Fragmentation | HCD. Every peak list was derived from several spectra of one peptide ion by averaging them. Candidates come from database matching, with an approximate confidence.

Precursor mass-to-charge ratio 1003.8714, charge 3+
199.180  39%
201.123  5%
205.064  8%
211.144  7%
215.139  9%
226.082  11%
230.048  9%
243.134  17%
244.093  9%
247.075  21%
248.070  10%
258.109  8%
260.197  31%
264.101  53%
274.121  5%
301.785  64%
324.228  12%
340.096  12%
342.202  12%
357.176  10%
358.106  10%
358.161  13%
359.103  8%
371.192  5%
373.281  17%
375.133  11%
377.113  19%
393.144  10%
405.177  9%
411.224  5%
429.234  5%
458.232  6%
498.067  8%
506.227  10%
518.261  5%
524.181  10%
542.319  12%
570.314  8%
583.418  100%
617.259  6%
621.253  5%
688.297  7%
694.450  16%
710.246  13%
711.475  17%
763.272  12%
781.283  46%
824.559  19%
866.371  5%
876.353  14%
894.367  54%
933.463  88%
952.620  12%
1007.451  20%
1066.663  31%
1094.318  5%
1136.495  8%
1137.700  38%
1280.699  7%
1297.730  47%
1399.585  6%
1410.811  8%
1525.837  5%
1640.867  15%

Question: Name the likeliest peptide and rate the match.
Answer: S[Phospho]FLRFQVGKILDDLC[Carbamidomethyl]ANQLQPLLLK, probability 99%

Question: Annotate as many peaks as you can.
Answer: 583.418 y(5) | 1297.730 y(11) | 1137.700 y(10) | 260.197 y(2) | 1066.663 y(9) | 824.559 y(7) | 711.475 y(6) | 373.281 y(3) | 694.450 y(6)-NH3 | 1640.867 y(14) | 324.228 internal PLL | 952.620 y(8) | 342.202 internal ILD | 1410.811 y(12) | 1280.699 y(11)-NH3 | 1525.837 y(13)